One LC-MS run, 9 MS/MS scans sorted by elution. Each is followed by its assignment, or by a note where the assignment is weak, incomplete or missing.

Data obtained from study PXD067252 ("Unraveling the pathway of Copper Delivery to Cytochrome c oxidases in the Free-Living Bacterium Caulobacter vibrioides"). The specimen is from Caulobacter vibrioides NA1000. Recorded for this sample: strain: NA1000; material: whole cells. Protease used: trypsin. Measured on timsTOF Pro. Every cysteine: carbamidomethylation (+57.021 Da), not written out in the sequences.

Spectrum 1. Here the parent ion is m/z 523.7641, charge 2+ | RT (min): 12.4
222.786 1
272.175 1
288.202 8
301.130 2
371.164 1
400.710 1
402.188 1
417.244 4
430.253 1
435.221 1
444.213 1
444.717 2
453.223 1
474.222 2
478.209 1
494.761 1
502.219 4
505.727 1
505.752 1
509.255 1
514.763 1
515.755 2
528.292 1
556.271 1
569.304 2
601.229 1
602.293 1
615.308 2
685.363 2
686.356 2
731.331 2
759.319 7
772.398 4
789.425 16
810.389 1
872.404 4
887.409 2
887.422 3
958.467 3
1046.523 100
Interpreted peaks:
mz,ion
288.20,y2 +LR
417.24,y3 +E
789.43,y6 +SRE
759.32,b7
872.40,b8 +L
685.36,y5-NH3
772.40,y6-NH3
887.42,y7-NH3
444.21,y7-NH3++
958.47,y8-NH3
371.16,b7-H2O++
731.33,a7
514.76,parent-H2O++
1046.52,parent
Top hit: AADSREELR
Estimated confidence: 98%
Also possible: none
Calculated monoisotopic mass: 1045.5152 Da; Precursor error: -1.5 ppm; Backbone bonds with an ion: 4 of 8; Protein match: Oligosaccharide translocase/flippase (CCNA_00467, A0A0H3C5Y2)

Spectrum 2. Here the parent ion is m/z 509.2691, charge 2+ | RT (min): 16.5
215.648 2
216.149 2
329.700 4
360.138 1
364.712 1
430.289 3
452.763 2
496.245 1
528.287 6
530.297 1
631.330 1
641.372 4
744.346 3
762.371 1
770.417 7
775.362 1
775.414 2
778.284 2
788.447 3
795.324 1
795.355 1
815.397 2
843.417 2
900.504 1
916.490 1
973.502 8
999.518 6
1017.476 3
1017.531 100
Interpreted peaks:
mz,ion
430.29,y3 +RVR
329.70,y5++ +LD
916.49,y7 +EE
360.14,b3 +TEE
744.35,b6 +LDR
843.42,b7 +V
528.29,y4-NH3
641.37,y5-NH3
770.42,y6-NH3
1017.53,parent
Top hit: TEELDRVR
Estimated confidence: 99%
Also possible: none
Calculated monoisotopic mass: 1016.5251 Da; Precursor error: -1.4 ppm; Backbone bonds with an ion: 5 of 7; Protein match: Peptidase, M16 family (CCNA_03699, A0A0H3CC94)

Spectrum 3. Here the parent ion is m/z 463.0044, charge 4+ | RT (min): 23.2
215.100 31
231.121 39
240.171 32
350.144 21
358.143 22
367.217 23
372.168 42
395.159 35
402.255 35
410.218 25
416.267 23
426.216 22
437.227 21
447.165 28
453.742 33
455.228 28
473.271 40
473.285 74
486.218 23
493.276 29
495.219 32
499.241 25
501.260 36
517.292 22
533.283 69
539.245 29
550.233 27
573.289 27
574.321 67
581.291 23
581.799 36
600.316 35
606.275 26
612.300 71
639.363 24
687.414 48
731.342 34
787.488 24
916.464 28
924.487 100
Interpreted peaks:
mz,ion
473.29,y5
574.32,y6 +T
687.41,y7 +I
581.80,b11++
533.28,b5-H2O
573.29,b11-NH3++
350.14,internal HPD
612.30,internal PDDGKV
Top hit: EVGKHPDDGKVITAGLGR
Estimated confidence: 60%
Also possible: anything else (prob. 40%)

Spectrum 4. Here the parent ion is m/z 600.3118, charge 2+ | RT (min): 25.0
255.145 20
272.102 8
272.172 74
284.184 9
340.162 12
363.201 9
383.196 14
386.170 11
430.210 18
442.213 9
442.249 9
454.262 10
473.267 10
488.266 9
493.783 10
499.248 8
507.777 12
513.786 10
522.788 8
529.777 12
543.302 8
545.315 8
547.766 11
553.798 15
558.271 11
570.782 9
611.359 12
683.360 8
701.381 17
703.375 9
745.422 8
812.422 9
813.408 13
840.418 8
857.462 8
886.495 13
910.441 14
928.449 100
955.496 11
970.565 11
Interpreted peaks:
mz,ion
272.17,y2 +PR
701.38,y5 +WKD
386.17,b5
499.25,b6 +L
928.45,b9 +WKD
255.15,y2-NH3
683.36,y5-H2O
910.44,b9-H2O
430.21,internal WKD
Top hit: GEGAALWKDPR
Estimated confidence: 90%
Also possible: none
Calculated monoisotopic mass: 1198.6095 Da; Precursor error: -0.4 ppm; Backbone bonds with an ion: 3 of 10; Protein match: Transporter, major facilitator superfamily (CCNA_00788, A0A0H3C6A6)

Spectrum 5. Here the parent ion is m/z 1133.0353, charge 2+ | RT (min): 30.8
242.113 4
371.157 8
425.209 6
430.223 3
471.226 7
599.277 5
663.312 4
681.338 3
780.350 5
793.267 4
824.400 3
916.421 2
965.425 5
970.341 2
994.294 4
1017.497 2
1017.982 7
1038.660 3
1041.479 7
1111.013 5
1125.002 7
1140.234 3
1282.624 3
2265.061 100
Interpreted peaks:
mz,ion
430.22,y4
681.34,y6 +HN
1282.62,y12
1017.98,y19++
663.31,y6-H2O
371.16,b4-H2O
780.35,b7-H2O
965.43,b9-H2O
2265.06,parent
Top hit: TEGTVYFANGPAVNYHNAPDK
Estimated confidence: 60%
Also possible: anything else (prob. 40%)

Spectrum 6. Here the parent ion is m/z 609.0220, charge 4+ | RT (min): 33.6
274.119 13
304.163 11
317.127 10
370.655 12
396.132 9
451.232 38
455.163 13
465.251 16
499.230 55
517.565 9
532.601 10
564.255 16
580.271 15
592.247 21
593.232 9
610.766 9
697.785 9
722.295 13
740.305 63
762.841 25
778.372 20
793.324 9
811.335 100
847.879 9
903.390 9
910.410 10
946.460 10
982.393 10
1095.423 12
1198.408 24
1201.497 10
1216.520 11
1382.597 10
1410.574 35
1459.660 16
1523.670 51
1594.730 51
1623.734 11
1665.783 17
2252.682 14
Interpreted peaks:
mz,ion
304.16,y2 +ER
451.23,y3 +F
740.31,y5 +EC
370.66,y5++
811.34,y6 +A
910.41,y7 +V
592.25,b5
1410.57,b12
1523.67,b13 +L
722.30,y5-H2O
793.32,y6-H2O
274.12,b3-H2O
903.39,b16-NH3++
564.26,a5
1382.60,a12
Top hit: GSFYHHHDDKDALVAECFER
Estimated confidence: 90%
Also possible: none
Calculated monoisotopic mass: 2432.0604 Da; Precursor error: -0.6 ppm; Backbone bonds with an ion: 7 of 19; Protein match: TetR-family transcriptional regulator (CCNA_03296, A0A0H3CCR9)

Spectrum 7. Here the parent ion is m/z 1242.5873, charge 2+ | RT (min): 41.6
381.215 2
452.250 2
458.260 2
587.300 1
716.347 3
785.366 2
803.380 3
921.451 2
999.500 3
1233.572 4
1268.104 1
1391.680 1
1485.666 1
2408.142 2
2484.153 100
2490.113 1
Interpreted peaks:
mz,ion
381.22,y3 +SFK
452.25,y4 +A
921.45,y8
1485.67,y14
458.26,b5
587.30,b6 +E
716.35,b7 +E
803.38,b8 +S
999.50,b10 +PV
1391.68,b14
785.37,b8-H2O
1233.57,parent-H2O++
2484.15,parent
Top hit: ISGSIEESPVSGFTGDGPEWASFK
Estimated confidence: 90%
Also possible: none
Calculated monoisotopic mass: 2483.1492 Da; Precursor error: +4.3 ppm; Backbone bonds with an ion: 9 of 23; Protein match: histidine kinase (CCNA_02842, A0A0H3CAU7)

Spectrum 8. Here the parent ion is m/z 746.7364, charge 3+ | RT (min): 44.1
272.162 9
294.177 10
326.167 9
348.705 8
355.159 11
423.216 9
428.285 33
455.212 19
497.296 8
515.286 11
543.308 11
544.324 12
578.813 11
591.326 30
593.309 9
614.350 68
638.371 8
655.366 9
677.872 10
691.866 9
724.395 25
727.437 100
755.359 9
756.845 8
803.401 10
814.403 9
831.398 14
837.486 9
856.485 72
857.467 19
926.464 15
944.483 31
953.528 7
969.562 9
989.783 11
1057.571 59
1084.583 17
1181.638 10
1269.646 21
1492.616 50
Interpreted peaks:
mz,ion
428.29,y4
543.31,y5 +D
272.16,y5++
614.35,y6 +A
727.44,y7 +I
856.49,y8 +E
969.56,y9 +I
1084.58,y10 +D
1181.64,y11 +P
591.33,y11++
831.40,b8
944.48,b9 +I
1057.57,b10 +L
1269.65,b12 +PD
691.87,b13++ +I
926.46,b9-H2O
803.40,a8
355.16,internal ADPA
455.21,internal PDIE
Top hit: GYLSVSHSILPDIEIADPALK
Estimated confidence: 99%
Also possible: none
Calculated monoisotopic mass: 2237.1943 Da; Precursor error: -3.1 ppm; Backbone bonds with an ion: 10 of 20; Protein match: Inosine-uridine nucleoside N-ribohydrolase (CCNA_02005, A0A0H3C7Y5)

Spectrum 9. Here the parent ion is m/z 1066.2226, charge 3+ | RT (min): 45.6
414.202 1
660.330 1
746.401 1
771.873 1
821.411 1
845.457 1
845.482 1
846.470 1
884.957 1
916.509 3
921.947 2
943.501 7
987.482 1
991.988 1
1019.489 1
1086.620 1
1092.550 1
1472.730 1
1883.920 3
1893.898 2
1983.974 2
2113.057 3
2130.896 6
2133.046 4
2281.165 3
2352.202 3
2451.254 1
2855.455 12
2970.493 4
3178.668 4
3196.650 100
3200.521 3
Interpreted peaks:
mz,ion
746.40,y8
845.48,y9 +V
916.51,y10 +A
1086.62,y12 +AV
2855.46,y27
2970.49,y28 +D
884.96,b15++
1883.92,b16 +D
991.99,b17++ +V
2281.17,b20 +QAV
2352.20,b21 +A
2451.25,b22 +V
3196.65,parent
414.20,internal DVQA
Top hit: LLDPPLHEFLPHTEEDVQAVAVATGLDAAK
Estimated confidence: 90%
Also possible: none
Calculated monoisotopic mass: 3195.6452 Da; Precursor error: +0.2 ppm; Backbone bonds with an ion: 9 of 29; Protein match: Pyruvate, phosphate dikinase (CCNA_01538, A0A0H3C7L8)